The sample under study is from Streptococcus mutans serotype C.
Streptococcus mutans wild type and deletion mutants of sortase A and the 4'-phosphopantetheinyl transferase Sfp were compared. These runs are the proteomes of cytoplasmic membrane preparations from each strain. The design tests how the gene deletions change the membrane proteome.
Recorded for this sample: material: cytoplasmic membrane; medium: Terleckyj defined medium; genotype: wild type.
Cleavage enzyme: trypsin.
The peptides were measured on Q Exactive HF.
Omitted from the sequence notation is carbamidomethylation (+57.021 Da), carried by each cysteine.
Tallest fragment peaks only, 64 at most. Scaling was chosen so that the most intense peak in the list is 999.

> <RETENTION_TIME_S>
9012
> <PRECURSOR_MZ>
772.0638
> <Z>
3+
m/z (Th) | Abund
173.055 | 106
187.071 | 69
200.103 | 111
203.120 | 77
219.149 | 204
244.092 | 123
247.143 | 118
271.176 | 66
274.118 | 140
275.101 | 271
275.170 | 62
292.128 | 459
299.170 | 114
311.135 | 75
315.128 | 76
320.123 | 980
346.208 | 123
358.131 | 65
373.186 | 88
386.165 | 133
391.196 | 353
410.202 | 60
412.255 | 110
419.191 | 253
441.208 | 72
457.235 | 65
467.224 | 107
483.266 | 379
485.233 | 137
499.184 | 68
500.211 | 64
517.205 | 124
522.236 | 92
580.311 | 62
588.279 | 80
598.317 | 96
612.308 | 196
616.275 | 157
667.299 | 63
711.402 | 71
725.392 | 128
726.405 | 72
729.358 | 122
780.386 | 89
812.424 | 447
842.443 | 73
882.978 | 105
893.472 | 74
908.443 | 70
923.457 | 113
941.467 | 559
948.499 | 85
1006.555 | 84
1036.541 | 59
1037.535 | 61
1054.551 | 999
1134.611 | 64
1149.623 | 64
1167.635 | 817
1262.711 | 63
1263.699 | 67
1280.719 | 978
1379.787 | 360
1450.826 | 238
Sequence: NGFVMGEGAAVLILESLEHAQK picked at isotope +1 (confidence 0.90)
Calculated mass: 2312.1835 Da; Share of listed intensity explained: 57%; Backbone bonds with an ion: 14 of 21; Measured neutral mass: 2313.170 Da (M+1 peak)
Annotated peaks:
mz,ion
275.17,y2
346.21,y3
483.27,y4
612.31,y5
725.39,y6
812.42,y7
941.47,y8
1054.55,y9
1167.64,y10
1280.72,y11
1379.79,y12
1450.83,y13
882.98,y17^2
948.50,y18^2
923.46,y8-18
1036.54,y9-18
1149.62,y10-18
1262.71,y11-18
1263.70,y11-17
187.07,GE internal
200.10,AQ internal
219.15,FV-28 internal
244.09,GEG internal
247.14,FV internal
299.17,GAAV internal
315.13,GEGA internal
467.22,SLEH internal